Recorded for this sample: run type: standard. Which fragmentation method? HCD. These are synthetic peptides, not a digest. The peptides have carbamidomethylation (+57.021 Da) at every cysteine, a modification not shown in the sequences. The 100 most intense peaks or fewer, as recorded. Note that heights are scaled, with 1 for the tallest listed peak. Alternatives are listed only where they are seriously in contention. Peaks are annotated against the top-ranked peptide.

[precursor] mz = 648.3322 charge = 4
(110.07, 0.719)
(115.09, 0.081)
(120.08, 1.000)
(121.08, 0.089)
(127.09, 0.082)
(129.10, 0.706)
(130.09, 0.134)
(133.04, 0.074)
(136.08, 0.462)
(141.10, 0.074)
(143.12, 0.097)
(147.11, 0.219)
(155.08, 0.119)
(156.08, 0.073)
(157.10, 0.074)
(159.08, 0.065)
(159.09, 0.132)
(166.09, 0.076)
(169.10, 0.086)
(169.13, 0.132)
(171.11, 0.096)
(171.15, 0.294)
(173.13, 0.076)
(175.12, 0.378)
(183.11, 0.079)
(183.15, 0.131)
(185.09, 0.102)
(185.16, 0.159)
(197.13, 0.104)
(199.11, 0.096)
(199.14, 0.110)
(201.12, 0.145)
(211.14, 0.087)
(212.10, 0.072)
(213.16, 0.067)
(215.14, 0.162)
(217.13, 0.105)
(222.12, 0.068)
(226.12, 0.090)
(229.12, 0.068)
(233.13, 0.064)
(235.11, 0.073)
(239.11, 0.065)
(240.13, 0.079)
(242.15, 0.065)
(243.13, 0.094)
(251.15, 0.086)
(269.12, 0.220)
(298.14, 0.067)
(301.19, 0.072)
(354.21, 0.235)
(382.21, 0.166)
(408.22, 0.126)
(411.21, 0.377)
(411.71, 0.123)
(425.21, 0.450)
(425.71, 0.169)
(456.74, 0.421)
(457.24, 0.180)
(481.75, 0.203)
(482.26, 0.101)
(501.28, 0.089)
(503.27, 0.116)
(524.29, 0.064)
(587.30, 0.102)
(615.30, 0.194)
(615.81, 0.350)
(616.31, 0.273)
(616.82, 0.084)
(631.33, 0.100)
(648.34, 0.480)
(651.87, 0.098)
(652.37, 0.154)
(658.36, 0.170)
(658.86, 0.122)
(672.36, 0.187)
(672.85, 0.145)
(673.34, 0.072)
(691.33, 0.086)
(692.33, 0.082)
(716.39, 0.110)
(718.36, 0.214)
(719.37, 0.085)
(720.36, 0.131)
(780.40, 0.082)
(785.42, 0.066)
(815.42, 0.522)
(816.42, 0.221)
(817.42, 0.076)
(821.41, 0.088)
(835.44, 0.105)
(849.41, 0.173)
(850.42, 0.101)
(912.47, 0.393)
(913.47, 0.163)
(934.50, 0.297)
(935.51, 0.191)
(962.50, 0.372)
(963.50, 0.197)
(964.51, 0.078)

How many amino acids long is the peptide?
Length: 24 residues.

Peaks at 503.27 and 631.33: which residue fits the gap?
gap=128.06; residue=glutamine (Q); residue mass=128.06

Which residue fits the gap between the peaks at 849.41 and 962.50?
gap=113.09; residue=leucine or isoleucine (L/I); residue mass=113.08

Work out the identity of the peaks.
* 110.07 = Imm-H
* 120.08 = Imm-F
* 121.08 = Imm-F iso1
* 127.09 = PG-CO internal
* 133.04 = Imm-C(cam)
* 143.12 = GL-CO internal
* 155.08 = PG internal
* 157.10 = PS-CO internal
* 159.09 = Imm-W
* 171.11 = GL internal
* 175.12 = y1+
* 183.15 = LP-CO internal
* 185.09 = PS internal
* 199.11 = TP internal
* 211.14 = LP internal
* 212.10 = PGG internal
* 251.15 = HL internal
* 269.12 = PGGG internal
* 382.21 = PGGGL internal
* 425.21 = b7++
* 425.71 = b7++ iso1
* 456.74 = y8++
* 457.24 = y8++ iso1
* 481.75 = b8++
* 482.26 = b8++ iso1
* 503.27 = y4+
* 587.30 = b11++
* 615.30 = b5+
* 615.81 = b12++
* 616.31 = b12++ iso1
* 616.82 = b12++ iso2
* 631.33 = y5+
* 648.34 = precursor++++
* 672.36 = b13++
* 718.36 = y6+
* 719.37 = y6+ iso1
* 720.36 = b21+++
* 780.40 = b15-H2O++
* 815.42 = y7+
* 816.42 = y7+ iso1
* 817.42 = y7+ iso2
* 849.41 = b7+
* 850.42 = b7+ iso1
* 912.47 = y8+
* 913.47 = y8+ iso1
* 934.50 = a8+
* 935.51 = a8+ iso1
* 962.50 = b8+
* 963.50 = b8+ iso1
* 964.51 = b8+ iso2

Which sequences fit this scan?
* RANICPHLPGGGLFSTPPSQAAWR - firm, 99%

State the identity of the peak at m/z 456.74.
The peak at m/z 456.74 comes from y8++, that is, the last 8 residues (PPSQAAWR), charge 2+.

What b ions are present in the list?
b5, b7, b8, b11, b12, b13 and b21.